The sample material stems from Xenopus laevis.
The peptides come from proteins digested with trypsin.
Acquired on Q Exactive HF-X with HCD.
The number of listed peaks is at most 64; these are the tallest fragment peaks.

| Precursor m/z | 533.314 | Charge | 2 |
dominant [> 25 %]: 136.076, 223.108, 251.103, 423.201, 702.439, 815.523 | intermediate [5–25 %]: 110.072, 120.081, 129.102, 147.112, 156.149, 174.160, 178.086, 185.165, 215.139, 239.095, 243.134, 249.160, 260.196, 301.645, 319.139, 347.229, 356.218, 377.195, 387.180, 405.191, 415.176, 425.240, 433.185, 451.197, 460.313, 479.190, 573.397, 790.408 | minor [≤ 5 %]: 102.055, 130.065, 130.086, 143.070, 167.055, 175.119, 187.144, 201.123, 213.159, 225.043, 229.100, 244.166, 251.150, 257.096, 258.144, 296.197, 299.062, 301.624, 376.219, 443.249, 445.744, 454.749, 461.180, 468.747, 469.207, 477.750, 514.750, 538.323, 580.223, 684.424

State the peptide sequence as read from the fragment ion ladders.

Neutral precursor mass: 1064.613 Da, from m/z 533.314 at charge 2+.

y series | from C-terminus | start H2O + H+ (19.018):
y1 147.112: +128.094 = K
y2 260.196: +113.084 = L/I
y3 347.229: +87.033 = S
y4 460.313: +113.084 = L/I
y5 573.397: +113.084 = L/I
y6 702.439: +129.042 = E
y7 815.523: +113.084 = L/I
From the last y ion to the whole peptide (MH+): 250.10 = a gap, perhaps S + Y

Result: [gap 250.10]LELLSLK, incomplete where a mass is shown. L is written for L/I.

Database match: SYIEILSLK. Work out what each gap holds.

250.10: SY, 250.095 by calculation
Total: 1064.612 Da calculated, 1064.613 Da from the precursor.

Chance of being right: 99%
Assigned peaks:
| m/z | ion |
|---|---|
| 102.055 | E immonium |
| 129.102 | y1-H2O |
| 130.086 | y1-NH3 |
| 136.076 | Y immonium |
| 147.112 | y1 |
| 201.123 | internal LS |
| 215.139 | internal IE-CO |
| 223.108 | a2 |
| 243.134 | internal IE |
| 251.103 | b2 |
| 260.196 | y2 |
| 347.229 | y3 |
| 356.218 | internal IEI |
| 443.249 | internal EILS |
| 460.313 | y4 |
| 573.397 | y5 |
| 684.424 | y6-H2O |
| 702.439 | y6 |
| 815.523 | y7 |